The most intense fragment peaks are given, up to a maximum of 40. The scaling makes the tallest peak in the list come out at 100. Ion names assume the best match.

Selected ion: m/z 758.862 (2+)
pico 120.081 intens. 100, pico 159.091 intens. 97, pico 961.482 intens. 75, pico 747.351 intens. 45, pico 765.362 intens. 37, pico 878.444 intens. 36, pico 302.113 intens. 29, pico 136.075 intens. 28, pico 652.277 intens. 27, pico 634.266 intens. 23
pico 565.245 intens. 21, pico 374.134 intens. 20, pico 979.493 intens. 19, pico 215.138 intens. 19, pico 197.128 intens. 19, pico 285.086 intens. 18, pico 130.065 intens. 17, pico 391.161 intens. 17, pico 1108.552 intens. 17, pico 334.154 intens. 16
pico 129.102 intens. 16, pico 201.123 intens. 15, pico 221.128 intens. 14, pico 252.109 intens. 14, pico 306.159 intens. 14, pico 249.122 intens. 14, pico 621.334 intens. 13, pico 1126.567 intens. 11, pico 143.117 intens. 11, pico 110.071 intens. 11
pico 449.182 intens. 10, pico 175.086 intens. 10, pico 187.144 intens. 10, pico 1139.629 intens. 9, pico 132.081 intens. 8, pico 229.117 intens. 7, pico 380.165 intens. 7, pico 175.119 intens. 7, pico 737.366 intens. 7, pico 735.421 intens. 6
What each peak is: 136.075 (Imm-Y), 175.119 (y1), 634.266 (y5-H2O), 652.277 (y5), 747.351 (y6-H2O), 765.362 (y6), 878.444 (y7), 961.482 (b8-H2O), 979.493 (b8)
Rank 1: YRSMTLLNTM[Oxidation]DR 45%; or anything else 55%
Neutral mass: 1515.709 Da

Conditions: The sample comes from Mus musculus. Sample details: strain: NOD; material: pancreatic islets. Protease for the digest: trypsin. Spectrometer: timsTOF. Processing: isotope clusters collapsed and converted to charge 1; other peaks left as measured.